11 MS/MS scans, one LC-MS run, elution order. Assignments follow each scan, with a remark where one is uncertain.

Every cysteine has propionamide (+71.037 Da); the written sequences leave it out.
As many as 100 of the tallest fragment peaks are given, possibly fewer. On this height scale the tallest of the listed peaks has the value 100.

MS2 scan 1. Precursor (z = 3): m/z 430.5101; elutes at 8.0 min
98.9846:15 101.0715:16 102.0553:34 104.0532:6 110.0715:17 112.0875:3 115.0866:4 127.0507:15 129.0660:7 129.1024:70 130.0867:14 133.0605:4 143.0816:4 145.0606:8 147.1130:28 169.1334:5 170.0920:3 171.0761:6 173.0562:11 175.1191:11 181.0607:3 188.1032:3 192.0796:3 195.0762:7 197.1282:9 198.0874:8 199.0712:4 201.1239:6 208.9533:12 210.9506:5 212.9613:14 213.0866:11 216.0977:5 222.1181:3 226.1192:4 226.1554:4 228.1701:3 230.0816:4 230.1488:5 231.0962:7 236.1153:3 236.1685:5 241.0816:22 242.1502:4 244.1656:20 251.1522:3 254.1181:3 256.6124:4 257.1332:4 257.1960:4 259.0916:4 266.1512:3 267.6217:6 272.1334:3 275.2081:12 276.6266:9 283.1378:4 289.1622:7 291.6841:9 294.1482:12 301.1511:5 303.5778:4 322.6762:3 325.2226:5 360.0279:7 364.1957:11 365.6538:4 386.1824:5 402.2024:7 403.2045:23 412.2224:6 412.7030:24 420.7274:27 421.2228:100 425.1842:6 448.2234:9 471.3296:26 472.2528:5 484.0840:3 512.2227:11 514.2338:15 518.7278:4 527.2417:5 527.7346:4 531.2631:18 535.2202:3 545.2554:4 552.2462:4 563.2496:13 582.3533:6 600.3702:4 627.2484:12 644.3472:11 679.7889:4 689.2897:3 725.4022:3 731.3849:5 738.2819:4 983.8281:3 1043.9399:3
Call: GDKM(+15.99)SQDSMM(+15.99)K
Reliability: 85%
Mods: oxidation on M4 and oxidation on M10; Error: -1.0 ppm; Organism: Bos taurus; Stretches of unproven order: G1-D2, M4-S5
Annotation: 129.1024 [y1-H2O], 147.1130 [y1], 101.0715 [imm Q], 130.0867 [y1-NH3], 563.2496 [y5-CH4SO], 294.1482 [y2], 627.2484 [y5], 173.0562 [b2], 512.2227 [y4], 448.2234 [y4-CH4SO], 145.0606 [a2], 425.1842 [y3], 104.0532 [imm M], 230.1488 [y2-CH4SO], 301.1511 [b3], 283.1378 [b3-H2O], 738.2819 [y6-NH3], 256.6124 [y4²⁺], 535.2202 [b5]
Likely co-fragmented peptide: QSLQNRN [z=2] - 133.0605 [y1], 216.0977 [b2], 289.1622 [y2], 403.2045 [y3], 531.2631 [y4], 644.3472 [y5], 731.3849 [y6]

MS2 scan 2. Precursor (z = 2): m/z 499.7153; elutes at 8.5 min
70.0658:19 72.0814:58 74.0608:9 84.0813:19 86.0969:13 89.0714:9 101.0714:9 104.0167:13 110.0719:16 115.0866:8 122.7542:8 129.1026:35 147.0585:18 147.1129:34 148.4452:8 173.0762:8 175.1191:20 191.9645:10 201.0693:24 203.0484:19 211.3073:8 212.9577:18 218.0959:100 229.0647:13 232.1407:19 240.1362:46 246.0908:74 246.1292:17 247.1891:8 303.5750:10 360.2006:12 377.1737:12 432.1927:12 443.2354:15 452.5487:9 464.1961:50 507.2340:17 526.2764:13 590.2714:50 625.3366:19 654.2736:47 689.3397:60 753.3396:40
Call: ACVM(+15.99)M(+15.99)QGR
Reliability: 99%
Mods: oxidation on M4 and oxidation on M5; Error: +1.7 ppm; Stretches of unproven order: none
Annotation: 218.0959 [a2], 246.0908 [b2], 689.3397 [y6-CH4SO], 72.0814 [imm V], 464.1961 [y7²⁺], 590.2714 [y5-CH4SO], 654.2736 [y5], 753.3396 [y6], 175.1191 [y1], 232.1407 [y2], 507.2340 [y4], 443.2354 [y4-CH4SO], 360.2006 [y3], 377.1737 [y6²⁺], 101.0714 [imm Q]

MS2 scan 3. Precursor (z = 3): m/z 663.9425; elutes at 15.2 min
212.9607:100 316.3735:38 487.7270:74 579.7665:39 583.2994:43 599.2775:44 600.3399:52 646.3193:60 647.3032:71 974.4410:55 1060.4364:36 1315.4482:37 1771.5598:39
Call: AQDEDEGSPSPEQSEQEK
Reliability: 60%
Annotation: 487.7270 [y8²⁺], 974.4410 [y8], 579.7665 [y10²⁺]

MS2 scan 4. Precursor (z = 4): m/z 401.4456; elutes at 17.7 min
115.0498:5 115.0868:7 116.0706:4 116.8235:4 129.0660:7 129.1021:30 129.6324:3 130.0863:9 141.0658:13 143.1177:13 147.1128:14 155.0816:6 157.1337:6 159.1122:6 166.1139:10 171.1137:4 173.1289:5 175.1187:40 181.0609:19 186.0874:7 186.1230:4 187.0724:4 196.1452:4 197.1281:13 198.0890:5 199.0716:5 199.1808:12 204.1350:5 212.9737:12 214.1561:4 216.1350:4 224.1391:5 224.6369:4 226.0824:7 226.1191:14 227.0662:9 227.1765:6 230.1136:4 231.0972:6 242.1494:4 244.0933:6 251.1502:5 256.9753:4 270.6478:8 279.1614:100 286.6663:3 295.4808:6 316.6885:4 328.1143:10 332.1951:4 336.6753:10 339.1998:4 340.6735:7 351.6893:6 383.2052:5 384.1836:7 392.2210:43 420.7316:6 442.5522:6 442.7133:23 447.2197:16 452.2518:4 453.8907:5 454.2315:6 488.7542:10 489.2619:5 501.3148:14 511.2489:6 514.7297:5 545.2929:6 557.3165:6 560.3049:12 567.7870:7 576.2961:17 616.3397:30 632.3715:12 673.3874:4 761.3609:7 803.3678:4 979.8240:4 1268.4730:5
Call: QDPQLHPDDPERR
Reliability: 99%
Mods: none; Error: -0.8 ppm; Organism: Bos taurus; Stretches of unproven order: Q1-D2, P3-Q4, P7-D8, P10-E11
Annotation: 279.1614 [y4²⁺], 175.1187 [y1], 442.7133 [y7²⁺], 166.1139 [y2²⁺], 336.6753 [y5²⁺], 328.1143 [internal PDD], 227.0662 [b2-NH3], 270.6478 [y4-NH3²⁺], 567.7870 [y9²⁺], 226.0824 [b2-H2O], 340.6735 [y11⁴⁺], 454.2315 [internal DPQL], 511.2489 [y8²⁺], 557.3165 [y4], 244.0933 [b2], 295.4808 [y7³⁺], 383.2052 [internal PER], 514.7297 [b9-H2O²⁺]
Likely co-fragmented peptide: QLIDQGK [z=2] - 147.1128 [y1], 204.1350 [y2], 242.1494 [b2], 332.1951 [y3], 447.2197 [y4], 560.3049 [y5], 673.3874 [y6]

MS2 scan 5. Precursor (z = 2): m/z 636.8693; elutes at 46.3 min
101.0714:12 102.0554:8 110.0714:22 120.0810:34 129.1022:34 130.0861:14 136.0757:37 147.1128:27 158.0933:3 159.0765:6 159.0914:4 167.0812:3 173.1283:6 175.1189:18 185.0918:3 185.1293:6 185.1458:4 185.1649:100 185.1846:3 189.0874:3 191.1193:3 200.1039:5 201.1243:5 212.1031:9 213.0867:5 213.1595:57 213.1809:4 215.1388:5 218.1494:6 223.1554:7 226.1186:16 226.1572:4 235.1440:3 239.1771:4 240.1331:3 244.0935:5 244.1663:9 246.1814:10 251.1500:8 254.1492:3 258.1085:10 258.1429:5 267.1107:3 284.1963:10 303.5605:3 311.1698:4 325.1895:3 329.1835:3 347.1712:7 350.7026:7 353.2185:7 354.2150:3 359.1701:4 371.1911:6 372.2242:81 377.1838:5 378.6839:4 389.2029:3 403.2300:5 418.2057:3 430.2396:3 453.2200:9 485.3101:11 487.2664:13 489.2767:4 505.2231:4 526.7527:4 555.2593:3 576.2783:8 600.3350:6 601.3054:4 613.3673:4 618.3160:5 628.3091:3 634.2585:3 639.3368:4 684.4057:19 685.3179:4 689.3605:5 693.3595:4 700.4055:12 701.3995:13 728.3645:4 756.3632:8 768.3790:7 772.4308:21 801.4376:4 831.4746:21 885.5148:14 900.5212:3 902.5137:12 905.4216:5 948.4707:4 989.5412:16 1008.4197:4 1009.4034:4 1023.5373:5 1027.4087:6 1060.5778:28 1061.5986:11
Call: VIASAFAQIPQK
Reliability: 99%
Mods: none; Error: +0.2 ppm; Stretches of unproven order: V1-I2, P10-Q11
Annotation: 185.1649 [a2], 372.2242 [y3], 213.1595 [b2], 120.0810 [imm F], 129.1022 [y1-H2O], 1060.5778 [y10], 147.1128 [y1], 831.4746 [y7], 684.4057 [y6], 226.1186 [internal PQ], 989.5412 [y9], 130.0861 [y1-NH3], 101.0714 [imm Q], 902.5137 [y8], 485.3101 [y4], 284.1963 [b3], 347.1712 [internal FAQ], 353.2185 [b4-H2O], 159.0765 [internal AS], 185.1293 [internal IA], 377.1838 [internal ASAF], 258.1429 [y2-NH3], 200.1039 [internal AQ], 613.3673 [y5], 418.2057 [internal AFAQ], 354.2150 [y3-H2O]

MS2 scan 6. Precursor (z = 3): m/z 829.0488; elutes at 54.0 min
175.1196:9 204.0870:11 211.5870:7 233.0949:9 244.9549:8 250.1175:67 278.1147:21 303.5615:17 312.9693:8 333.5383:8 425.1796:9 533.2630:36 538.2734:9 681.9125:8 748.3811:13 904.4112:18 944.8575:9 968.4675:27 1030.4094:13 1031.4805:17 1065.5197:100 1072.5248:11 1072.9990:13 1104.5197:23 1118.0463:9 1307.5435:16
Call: NYFGPVHSM(+15.99)EELPGYEETLTR
Reliability: 90%
Mods: oxidation on M9; Error: -0.9 ppm; Organism: Bos taurus; Stretches of unproven order: N1-Y2, G4-V6, H7-E11, G14-Y15, E16-T20
Annotation: 1065.5197 [y9], 250.1175 [a2], 533.2630 [y9²⁺], 968.4675 [y8], 1104.5197 [y19²⁺], 278.1147 [b2], 904.4112 [y15²⁺], 1307.5435 [b11], 748.3811 [y6], 1072.5248 [y19-CH4SO²⁺], 425.1796 [b3], 175.1196 [y1]

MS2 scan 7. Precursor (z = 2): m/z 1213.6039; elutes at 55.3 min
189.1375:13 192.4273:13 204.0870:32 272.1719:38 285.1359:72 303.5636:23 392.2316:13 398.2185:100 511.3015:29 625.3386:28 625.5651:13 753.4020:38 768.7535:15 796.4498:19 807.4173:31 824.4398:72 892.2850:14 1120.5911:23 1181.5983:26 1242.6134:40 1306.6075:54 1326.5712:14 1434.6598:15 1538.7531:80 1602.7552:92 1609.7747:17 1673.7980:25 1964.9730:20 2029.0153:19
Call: FHILNQAPAQPASDM(+15.99)FQLEPR
Reliability: 90%
Mods: oxidation on M15; Error: +3.5 ppm; Organism: Bos taurus; Stretches of unproven order: F1-H2, P8-A9, P11-E19, P20-R21
Annotation: 398.2185 [b3], 1602.7552 [y14], 1538.7531 [y14-CH4SO], 824.4398 [b7], 285.1359 [b2], 1306.6075 [y11], 1242.6134 [y11-CH4SO], 272.1719 [y2], 753.4020 [b6], 807.4173 [b7-NH3], 511.3015 [b4], 625.3386 [b5], 1181.5983 [precursor-CH4SO²⁺], 1673.7980 [y15], 1120.5911 [b10], 1964.9730 [y18-CH4SO], 796.4498 [a7], 1434.6598 [y12]

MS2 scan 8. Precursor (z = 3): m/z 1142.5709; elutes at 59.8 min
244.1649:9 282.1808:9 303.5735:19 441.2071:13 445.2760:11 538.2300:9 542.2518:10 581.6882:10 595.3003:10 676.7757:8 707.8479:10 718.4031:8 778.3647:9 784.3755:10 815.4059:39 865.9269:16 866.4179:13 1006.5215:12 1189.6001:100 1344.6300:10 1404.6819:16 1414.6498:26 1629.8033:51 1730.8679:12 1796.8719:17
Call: FFNEVFKDSTQAPAITPQSQPASTDSSVAVQK
Reliability: 90%
Mods: none; Error: +3.6 ppm; Organism: Bos taurus; Stretches of unproven order: F1-E4, V5-F6, K7-A12, P13-I15, P17-Q18, S19-Q20, P21-D25, S26-V28, A29-K32
Annotation: 1189.6001 [y12], 1629.8033 [y16], 815.4059 [y16²⁺], 1414.6498 [b12], 1796.8719 [b16], 1404.6819 [y14], 865.9269 [y17²⁺], 441.2071 [internal PQSQ], 1730.8679 [y17], 1006.5215 [y20²⁺], 445.2760 [y4], 595.3003 [y12²⁺], 784.3755 [b6], 707.8479 [b12²⁺], 282.1808 [internal PAI], 538.2300 [b4], 718.4031 [y7]

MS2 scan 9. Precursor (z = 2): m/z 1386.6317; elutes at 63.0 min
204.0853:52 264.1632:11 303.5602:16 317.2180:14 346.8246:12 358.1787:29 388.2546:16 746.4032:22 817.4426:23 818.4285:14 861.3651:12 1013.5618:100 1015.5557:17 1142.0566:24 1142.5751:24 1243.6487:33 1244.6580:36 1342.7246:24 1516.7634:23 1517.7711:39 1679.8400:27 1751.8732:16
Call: MTEEPLM(+15.99)CAYCVTEPVAGSDVAGIK
Reliability: 55%
Also possible: M(+15.99)TEEPLMCAYCVTEPVAGSDVAGIK (35%)
Organism: Bos taurus
Annotation under the best match: 1013.5618 [y11], 1517.7711 [y15 13C], 1244.6580 [y13 13C], 1243.6487 [y13], 358.1787 [internal PLM(+15.99)], 1679.8400 [y16], 1342.7246 [y14], 817.4426 [y9], 1516.7634 [y15], 746.4032 [y8], 388.2546 [y4], 317.2180 [y3]

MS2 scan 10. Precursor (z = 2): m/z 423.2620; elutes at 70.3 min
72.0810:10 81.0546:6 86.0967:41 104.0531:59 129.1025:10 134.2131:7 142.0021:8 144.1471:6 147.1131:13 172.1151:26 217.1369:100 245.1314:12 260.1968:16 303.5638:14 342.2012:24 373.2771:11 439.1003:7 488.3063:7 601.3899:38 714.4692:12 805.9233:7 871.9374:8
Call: MILDLLK
Reliability: 95%
Mods: none; Error: +0.3 ppm; Stretches of unproven order: none
Annotation: 217.1369 [a2], 104.0531 [imm M], 86.0967 [imm L/I], 601.3899 [y5], 342.2012 [internal ILD], 260.1968 [y2], 147.1131 [y1], 714.4692 [y6], 245.1314 [b2], 373.2771 [y3], 129.1025 [y1-H2O], 488.3063 [y4]

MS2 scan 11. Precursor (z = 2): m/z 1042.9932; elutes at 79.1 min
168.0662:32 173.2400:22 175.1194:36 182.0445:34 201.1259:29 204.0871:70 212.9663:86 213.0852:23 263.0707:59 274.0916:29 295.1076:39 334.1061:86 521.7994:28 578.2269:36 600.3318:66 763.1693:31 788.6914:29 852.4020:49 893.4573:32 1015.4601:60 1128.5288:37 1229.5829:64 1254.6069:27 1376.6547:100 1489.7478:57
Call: FM(+15.99)DSVIFTLYNYASNQR
Reliability: 99%
Mods: oxidation on M2; Error: +2.2 ppm; Organism: Bos taurus; Stretches of unproven order: F1-M2, D3-V5, N11-Q16
Annotation: 1376.6547 [y11], 1229.5829 [y10], 1015.4601 [y8], 263.0707 [internal M(+15.99)D], 1489.7478 [y12], 852.4020 [y7], 295.1076 [b2], 1128.5288 [y9], 578.2269 [b5-H2O], 175.1194 [y1]

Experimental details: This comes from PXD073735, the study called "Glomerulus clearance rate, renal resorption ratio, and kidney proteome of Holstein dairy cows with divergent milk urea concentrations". Species of origin: Bos taurus. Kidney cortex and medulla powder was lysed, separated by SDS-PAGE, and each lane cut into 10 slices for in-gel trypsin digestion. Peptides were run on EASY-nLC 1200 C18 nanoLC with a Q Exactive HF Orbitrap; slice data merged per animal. Proteins were digested with trypsin. Data acquired on Q Exactive HF.